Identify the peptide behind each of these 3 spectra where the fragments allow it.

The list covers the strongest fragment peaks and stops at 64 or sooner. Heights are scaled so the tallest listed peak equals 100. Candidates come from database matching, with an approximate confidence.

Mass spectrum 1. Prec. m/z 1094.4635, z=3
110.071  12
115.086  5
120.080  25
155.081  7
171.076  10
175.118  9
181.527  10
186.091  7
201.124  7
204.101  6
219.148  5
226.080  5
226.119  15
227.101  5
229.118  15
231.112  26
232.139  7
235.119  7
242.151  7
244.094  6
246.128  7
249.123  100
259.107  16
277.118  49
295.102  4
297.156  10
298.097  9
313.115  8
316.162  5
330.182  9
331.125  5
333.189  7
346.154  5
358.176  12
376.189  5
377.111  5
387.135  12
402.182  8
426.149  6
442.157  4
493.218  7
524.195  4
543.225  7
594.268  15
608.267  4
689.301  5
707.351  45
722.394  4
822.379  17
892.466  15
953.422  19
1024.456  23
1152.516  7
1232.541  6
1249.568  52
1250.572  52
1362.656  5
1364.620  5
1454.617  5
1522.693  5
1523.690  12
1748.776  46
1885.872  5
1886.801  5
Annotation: y1 at 175.12, y2 at 232.14, y3 at 333.19, y4 at 493.22, y5 at 594.27, y6 at 707.35, y7 at 822.38, y8 at 953.42, y9 at 1024.46, y10 at 1152.52, y11 at 1249.57, y12 at 1362.66, y13 at 1522.69, y15 at 1748.78, b2 at 277.12, b3 at 376.19, y3-NH3 at 316.16, y11-NH3 at 1232.54, b2-H2O at 259.11, b3-H2O at 358.18, a2 at 249.12, internal-VE-CO at 201.12, internal-PQ at 226.12, internal-PE at 227.10, internal-VE at 229.12, internal-HP at 235.12, internal-IQ at 242.15, internal-EN at 244.09, internal-PQA at 297.16, internal-C[+57.0215]H at 298.10, internal-ENS-H2O at 313.12, internal-ENS at 331.13, internal-SEC[+57.0215] at 377.11, internal-PEC[+57.0215] at 387.14, internal-C[+57.0215]IQ at 402.18, internal-C[+57.0215]HPE at 524.20, internal-PQAMN[+0.9840] at 543.23, imm H at 110.07, imm F at 120.08, y11 13C at 1250.57
Ranked matches:
* EFVENSEC[+57.0215]IQC[+57.0215]HPEC[+57.0215]LPQAMN[+0.9840]ITC[+57.0215]TGR, high, 99%
Calculated monoisotopic mass: 3280.3716 Da
Error: -0.9 ppm
Taxon: Mus musculus
Measured neutral mass: 3280.369 Da

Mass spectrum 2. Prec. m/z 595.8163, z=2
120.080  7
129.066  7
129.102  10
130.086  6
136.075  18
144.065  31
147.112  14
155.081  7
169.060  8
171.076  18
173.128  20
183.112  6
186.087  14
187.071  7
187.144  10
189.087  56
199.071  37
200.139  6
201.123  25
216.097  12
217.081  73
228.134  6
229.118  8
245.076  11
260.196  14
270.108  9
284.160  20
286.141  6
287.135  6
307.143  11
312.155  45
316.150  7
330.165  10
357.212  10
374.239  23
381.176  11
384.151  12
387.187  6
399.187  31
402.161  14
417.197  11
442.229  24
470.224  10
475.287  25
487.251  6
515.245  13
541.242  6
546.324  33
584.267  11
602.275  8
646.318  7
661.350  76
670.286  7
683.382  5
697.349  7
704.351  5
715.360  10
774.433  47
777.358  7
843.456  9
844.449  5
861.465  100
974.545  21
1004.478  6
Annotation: y1 at 147.11, y2 at 260.20, y3 at 374.24, y4 at 475.29, y5 at 546.32, y6 at 661.35, y7 at 774.43, y8 at 861.47, y9 at 974.55, b2 at 217.08, b3 at 330.17, b4 at 417.20, y1-H2O at 129.10, y1-NH3 at 130.09, y3-NH3 at 357.21, y8-H2O at 843.46, b2-H2O at 199.07, b3-H2O at 312.16, b4-H2O at 399.19, a2 at 189.09, internal-LS-CO at 173.13, internal-LS-H2O at 183.11, internal-N[+0.9840]A at 187.07, internal-NI-CO at 200.14, internal-LS at 201.12, internal-TN at 216.10, internal-NI at 228.13, internal-IN[+0.9840] at 229.12, internal-ATN at 287.14, internal-SIN[+0.9840] at 316.15, internal-SIN[+0.9840]A at 387.19, internal-N[+0.9840]ATN at 402.16
Ranked matches:
* DTLSIN[+0.9840]ATNIK, high, 99%
Calculated monoisotopic mass: 1189.6190 Da
Error: -0.8 ppm
Taxon: Mus musculus
Measured neutral mass: 1189.618 Da

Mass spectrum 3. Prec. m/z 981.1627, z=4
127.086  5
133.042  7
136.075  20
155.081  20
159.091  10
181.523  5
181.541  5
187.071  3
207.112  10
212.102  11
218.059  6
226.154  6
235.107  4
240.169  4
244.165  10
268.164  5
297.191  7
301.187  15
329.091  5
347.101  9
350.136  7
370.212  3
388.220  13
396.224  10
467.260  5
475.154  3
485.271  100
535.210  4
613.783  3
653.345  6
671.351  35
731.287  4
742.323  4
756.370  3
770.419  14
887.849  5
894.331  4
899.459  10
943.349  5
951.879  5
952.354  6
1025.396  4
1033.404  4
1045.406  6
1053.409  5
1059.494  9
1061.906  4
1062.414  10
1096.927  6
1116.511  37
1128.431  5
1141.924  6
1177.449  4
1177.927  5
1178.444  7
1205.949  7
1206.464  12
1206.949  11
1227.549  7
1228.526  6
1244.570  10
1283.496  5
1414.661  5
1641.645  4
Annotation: y2 at 244.17, y3 at 301.19, y4 at 388.22, y5 at 485.27, y6 at 671.35, y7 at 770.42, y8 at 899.46, y9 at 1059.49, y10 at 1116.51, y11 at 1244.57, y13 at 1414.66, y14^2+ at 756.37, b2 at 235.11, b3 at 350.14, b5 at 535.21, b9 at 1045.41, b14 at 1641.65, b16^2+ at 951.88, b17^2+ at 1033.40, b18^2+ at 1061.91, b19^2+ at 1141.92, b20^2+ at 1177.45, b21^2+ at 1205.95, y2-H2O at 226.15, y4-H2O at 370.21, y5-H2O at 467.26, y6-H2O at 653.35, y11-NH3 at 1227.55, y11-H2O^2+ at 613.78, b7-NH3 at 731.29, b16-NH3^2+ at 943.35, b18-NH3^2+ at 1053.41, a2 at 207.11, internal-GP-CO at 127.09, internal-GP at 155.08, internal-AD at 187.07, internal-GPG at 212.10, internal-GC[+57.0215] at 218.06, internal-PGL at 268.16, internal-AN[+0.9840]C[+57.0215] at 347.10, internal-PGLQ at 396.22, imm C(cam) at 133.04, imm Y at 136.08, imm W at 159.09
Ranked matches:
* YADANNVC[+57.0215]HLC[+57.0215]HAN[+0.9840]C[+57.0215]TYGC[+57.0215]AGPGLQGC[+57.0215]EVWPSGPK, medium, 75%
* YADANN[+0.9840]VC[+57.0215]HLC[+57.0215]HANC[+57.0215]TYGC[+57.0215]AGPGLQGC[+57.0215]EVWPSGPK, very low, 15%
Localization is not certain.
Taxon: Mus musculus
Measured neutral mass: 3920.622 Da

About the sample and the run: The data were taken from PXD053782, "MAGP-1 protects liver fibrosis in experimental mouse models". Species: Mus musculus. The study asks how loss of the microfibril protein MFAP-2 affects the extracellular matrix in fibrotic mouse liver. Livers from Mfap2 knockout mice and wild-type littermates, both given carbon tetrachloride (CCl4) for 8 weeks, were decellularized, and the insoluble matrisome of the scaffolds was compared by label-free proteomics. Experimental condition: material: liver extracellular matrix scaffold; genotype: wild type (Mfap2+/+ littermate); treatment: carbon tetrachloride (CCl4) injection; time: 8 weeks of CCl4; extract: decellularized insoluble matrix, in-solution digest. enzyme=trypsin. Mass spectrometer LTQ Orbitrap Elite, fragmentation HCD.